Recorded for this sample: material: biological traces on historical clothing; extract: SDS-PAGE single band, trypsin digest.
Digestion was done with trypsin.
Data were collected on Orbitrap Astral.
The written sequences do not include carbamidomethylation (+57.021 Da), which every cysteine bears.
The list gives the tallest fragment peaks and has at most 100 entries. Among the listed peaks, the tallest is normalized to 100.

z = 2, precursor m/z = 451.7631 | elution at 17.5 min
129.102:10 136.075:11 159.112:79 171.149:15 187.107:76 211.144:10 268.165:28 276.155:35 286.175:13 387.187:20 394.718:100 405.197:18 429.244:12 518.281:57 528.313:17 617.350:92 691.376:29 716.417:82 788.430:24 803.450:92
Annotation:
129.102 → y1-H2O
159.112 → a2
187.107 → b2
268.165 → b3-H2O
276.155 → y2
286.175 → b3
387.187 → y3-H2O
405.197 → y3
518.281 → y4
617.350 → y5
716.417 → y6
803.450 → y7
Ranked matches: {"VSVVIEEK": "70%", "VSVVLEEK": "30%"}
Neutral mass: 901.512 Da